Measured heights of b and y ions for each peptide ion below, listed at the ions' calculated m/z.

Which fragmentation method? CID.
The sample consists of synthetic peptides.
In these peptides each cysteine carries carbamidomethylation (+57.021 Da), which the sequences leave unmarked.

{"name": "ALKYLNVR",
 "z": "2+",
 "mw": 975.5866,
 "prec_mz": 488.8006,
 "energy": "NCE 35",
 "mz_array": [175.119, 185.128, 274.187, 313.223, 388.230, 396.740, 453.282, 476.287, 501.314, 589.371, 664.378, 703.414, 792.473, 802.482],
 "intensity_array": [2.0, 2.0, 2.0, 5.0, 26.0, 98.0, 13.0, 15.0, 34.0, 5.0, 100.0, 1.0, 23.0, 2.0],
 "label": ["y1", "b2", "y2", "b3", "y3", "y6++", "y7++", "b4", "y4", "b5", "y5", "b6", "y6", "b7"]}

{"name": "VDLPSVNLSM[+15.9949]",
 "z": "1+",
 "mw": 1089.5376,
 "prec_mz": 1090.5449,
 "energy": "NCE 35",
 "mz_array": [366.169, 480.212, 512.271, 579.281, 611.340, 666.313, 725.383, 763.365, 838.467, 876.450, 925.499, 991.477],
 "intensity_array": [1.0, 24.0, 2.0, 7.0, 10.0, 1.0, 15.0, 100.0, 51.0, 37.0, 23.0, 1.0],
 "label": ["y3", "y4", "b5", "y5", "b6", "y6", "b7", "y7", "b8", "y8", "b9", "y9"]}

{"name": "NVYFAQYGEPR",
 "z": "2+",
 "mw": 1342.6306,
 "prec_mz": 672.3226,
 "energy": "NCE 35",
 "mz_array": [214.119, 272.172, 311.153, 377.182, 401.214, 458.236, 484.235, 524.250, 565.767, 595.287, 615.301, 621.299, 723.346, 749.358, 820.395, 886.409, 943.431, 967.463, 1072.473, 1130.526, 1169.526],
 "intensity_array": [11.0, 71.0, 2.0, 40.0, 39.0, 44.0, 2.0, 19.0, 65.0, 18.0, 5.0, 39.0, 17.0, 30.0, 51.0, 33.0, 33.0, 62.0, 73.0, 100.0, 2.0],
 "label": ["b2", "y2", "y5++", "b3", "y3", "y4", "y8++", "b4", "y9++", "b5", "y10++", "y5", "b6", "y6", "y7", "b7", "b8", "y8", "b9", "y9", "b10"]}

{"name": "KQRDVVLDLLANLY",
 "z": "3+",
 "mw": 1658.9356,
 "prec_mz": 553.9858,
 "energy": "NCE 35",
 "mz_array": [182.081, 295.165, 534.314, 590.856, 626.375, 627.357, 683.396, 739.938],
 "intensity_array": [9.6, 3.2, 2.1, 10.6, 6.4, 6.4, 40.4, 100.0],
 "label": ["y1", "y2", "b9++", "b10++", "b11++", "b5", "b12++", "b13++"]}

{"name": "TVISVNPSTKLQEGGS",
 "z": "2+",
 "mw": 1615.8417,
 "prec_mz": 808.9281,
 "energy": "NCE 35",
 "mz_array": [314.207, 349.135, 401.239, 453.730, 477.194, 500.308, 502.256, 514.293, 559.278, 570.835, 590.278, 608.812, 614.351, 634.864, 652.328, 699.385, 708.870, 711.404, 718.373, 727.896, 756.407, 758.404, 798.436, 819.421, 899.483, 906.453, 1003.505, 1027.578, 1117.548, 1140.662, 1216.617, 1268.721, 1303.649, 1397.763, 1416.733],
 "intensity_array": [6.0, 20.0, 4.0, 3.0, 11.0, 9.0, 1.0, 3.0, 14.0, 4.0, 20.0, 4.0, 23.0, 15.0, 12.0, 77.0, 33.0, 4.0, 21.0, 33.0, 100.0, 3.0, 1.0, 3.0, 8.0, 5.0, 75.0, 11.0, 56.0, 34.0, 4.0, 62.0, 11.0, 9.0, 2.0],
 "label": ["b3", "y4", "b4", "y9++", "y5", "b5", "y10++", "b10++", "y11++", "b11++", "y6", "y12++", "b6", "b12++", "y13++", "b13++", "y14++", "b7", "y7", "b14++", "b15++", "y15++", "b8", "y8", "b9", "y9", "y10", "b10", "y11", "b11", "y12", "b12", "y13", "b13", "y14"]}

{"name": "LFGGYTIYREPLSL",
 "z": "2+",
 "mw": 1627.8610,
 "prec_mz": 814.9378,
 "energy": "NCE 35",
 "mz_array": [261.160, 332.218, 429.271, 538.266, 546.308, 558.313, 600.806, 627.840, 639.314, 649.332, 684.862, 705.874, 714.414, 749.390, 752.398, 758.396, 877.478, 915.461, 990.562, 1071.562, 1091.609, 1200.605, 1254.673, 1297.658, 1311.694, 1368.716, 1410.742],
 "intensity_array": [2.0, 2.0, 24.0, 9.0, 3.0, 14.0, 2.0, 2.0, 8.0, 13.0, 9.0, 63.0, 42.0, 72.0, 19.0, 8.0, 100.0, 7.0, 32.0, 41.0, 50.0, 65.0, 6.0, 2.0, 4.0, 19.0, 12.0],
 "label": ["b2", "y3", "y4", "b5", "y9++", "y5", "b10++", "y10++", "b6", "b11++", "y12++", "b12++", "y6", "b13++", "b7", "y13++", "y7", "b8", "y8", "b9", "y9", "b10", "y10", "b11", "y11", "y12", "b12"]}

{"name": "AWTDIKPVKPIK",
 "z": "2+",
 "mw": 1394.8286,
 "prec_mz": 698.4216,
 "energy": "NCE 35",
 "mz_array": [258.124, 260.197, 341.237, 357.250, 358.192, 359.171, 456.253, 461.826, 474.198, 485.345, 519.340, 520.300, 568.827, 569.863, 584.413, 587.282, 625.369, 662.903, 681.466, 715.377, 809.561, 812.430, 911.499, 922.645, 1037.672, 1039.594, 1136.646, 1138.719, 1249.730],
 "intensity_array": [21.0, 2.0, 2.0, 34.0, 5.0, 5.0, 11.0, 7.0, 22.0, 8.0, 6.0, 2.0, 2.0, 53.0, 3.0, 31.0, 9.0, 33.0, 100.0, 4.0, 51.0, 2.0, 10.0, 37.0, 18.0, 31.0, 2.0, 22.0, 15.0],
 "label": ["b2", "y2", "y6++", "y3", "b6++", "b3", "b8++", "y8++", "b4", "y4", "y9++", "b9++", "b10++", "y10++", "y5", "b5", "b11++", "y11++", "y6", "b6", "y7", "b7", "b8", "y8", "y9", "b9", "b10", "y10", "b11"]}

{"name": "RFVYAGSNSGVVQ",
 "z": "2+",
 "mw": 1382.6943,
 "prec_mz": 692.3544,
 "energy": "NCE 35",
 "mz_array": [246.145, 304.177, 345.213, 347.687, 402.235, 403.245, 489.267, 520.251, 566.309, 569.786, 603.310, 619.320, 637.346, 747.363, 781.399, 818.400, 895.442, 981.464, 982.474, 1039.496, 1080.532, 1138.564, 1237.632],
 "intensity_array": [25.0, 2.0, 1.0, 2.0, 2.0, 16.0, 6.0, 3.0, 17.0, 48.0, 4.0, 79.0, 19.0, 13.0, 7.0, 15.0, 11.0, 15.0, 15.0, 8.0, 1.0, 100.0, 80.0],
 "label": ["y2", "b2", "y3", "b6++", "y4", "b3", "y5", "b10++", "b4", "b11++", "y6", "b12++", "b5", "y8", "b7", "y9", "b8", "y10", "b9", "b10", "y11", "b11", "b12"]}

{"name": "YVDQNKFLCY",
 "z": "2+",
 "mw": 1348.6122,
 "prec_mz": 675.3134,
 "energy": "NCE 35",
 "mz_array": [263.139, 342.112, 378.166, 455.196, 486.734, 504.761, 506.225, 544.247, 584.776, 593.782, 602.264, 620.267, 730.359, 748.362, 844.402, 895.431, 972.461, 1008.515, 1087.488, 1168.546, 1186.556],
 "intensity_array": [14.0, 66.0, 7.0, 11.0, 2.0, 5.0, 6.0, 5.0, 38.0, 3.0, 9.0, 11.0, 11.0, 9.0, 14.0, 18.0, 7.0, 100.0, 44.0, 9.0, 1.0],
 "label": ["b2", "y2", "b3", "y3", "y7++", "b8++", "b4", "y8++", "b9++", "y9++", "y4", "b5", "y5", "b6", "y6", "b7", "y7", "b8", "y8", "b9", "y9"]}

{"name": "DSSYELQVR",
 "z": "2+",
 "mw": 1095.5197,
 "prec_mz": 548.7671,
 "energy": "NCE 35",
 "mz_array": [175.119, 203.066, 274.187, 290.098, 402.246, 404.222, 447.738, 453.162, 491.254, 515.330, 582.204, 644.373, 695.288, 807.436, 823.347, 894.468, 922.415],
 "intensity_array": [20.3, 15.2, 46.8, 7.6, 63.3, 10.1, 43.0, 17.7, 6.3, 86.1, 44.3, 100.0, 35.4, 62.0, 35.4, 59.5, 38.0],
 "label": ["y1", "b2", "y2", "b3", "y3", "y6++", "y7++", "b4", "y8++", "y4", "b5", "y5", "b6", "y6", "b7", "y7", "b8"]}